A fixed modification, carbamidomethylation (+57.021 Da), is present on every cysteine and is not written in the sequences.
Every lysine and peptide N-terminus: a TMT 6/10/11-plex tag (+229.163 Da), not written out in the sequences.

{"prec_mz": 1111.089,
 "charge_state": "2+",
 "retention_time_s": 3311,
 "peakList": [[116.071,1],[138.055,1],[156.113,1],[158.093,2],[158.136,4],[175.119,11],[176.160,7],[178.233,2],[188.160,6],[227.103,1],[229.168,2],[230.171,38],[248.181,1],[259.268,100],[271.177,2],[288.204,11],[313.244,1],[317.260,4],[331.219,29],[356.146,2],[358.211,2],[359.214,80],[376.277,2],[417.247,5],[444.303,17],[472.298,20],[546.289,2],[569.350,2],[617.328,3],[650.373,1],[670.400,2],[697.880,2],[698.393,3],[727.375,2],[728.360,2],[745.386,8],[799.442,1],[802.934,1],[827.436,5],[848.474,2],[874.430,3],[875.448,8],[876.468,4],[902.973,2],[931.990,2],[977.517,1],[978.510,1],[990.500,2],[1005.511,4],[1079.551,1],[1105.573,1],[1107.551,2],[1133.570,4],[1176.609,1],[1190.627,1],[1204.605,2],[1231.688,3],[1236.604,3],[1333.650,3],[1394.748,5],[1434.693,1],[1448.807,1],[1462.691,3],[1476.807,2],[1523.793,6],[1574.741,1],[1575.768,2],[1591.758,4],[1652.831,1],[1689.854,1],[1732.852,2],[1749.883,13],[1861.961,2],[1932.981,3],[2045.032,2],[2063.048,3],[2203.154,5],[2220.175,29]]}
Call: EIPEEYKEQAEELR, 0.99
Elemental formula: C92[13C]8H159N21[15N]2O33
Calculated mass: 2220.1680 Da
Matched intensity: 59%
Source protein: Elongation factor G (fusA, P80868)
Location: 198-211
Protein's organism: Bacillus subtilis
Measured neutral mass: 2220.163 Da
Residues the ladder does not order: none
Annotation:
158.093  y1-NH3
175.119  y1
227.103  PE internal
230.171  whole tag
271.177  y2-NH3
288.204  y2
331.219  a1
356.146  PEE internal
359.214  b1
417.247  y3
444.303  a2
472.298  b2
546.289  y4
569.350  b3
617.328  y5
650.373  EYK internal
670.400  a4
697.880  y9++
698.393  b4
727.375  y6-H2O
728.360  y6-NH3
745.386  y6
799.442  a5
802.934  b9++
827.436  b5
874.430  y7
875.448  y12++
876.468  PEEYK internal
902.973  b11++
931.990  y13++
990.500  b6
1005.511  PEEYKE internal
1231.688  y8
1394.748  y9
1448.807  a8
1476.807  b8
1523.793  y10
1652.831  y11
1732.852  y12-NH3
1749.883  y12

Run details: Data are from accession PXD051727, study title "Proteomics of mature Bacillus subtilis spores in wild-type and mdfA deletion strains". Biological source: Bacillus subtilis PY79. The sample: strain: PY79; material: mature spores; extract: high pH reversed-phase peptide fraction; fraction: 1. Protease for the digest: trypsin. Mass spectrometer used: Orbitrap Fusion.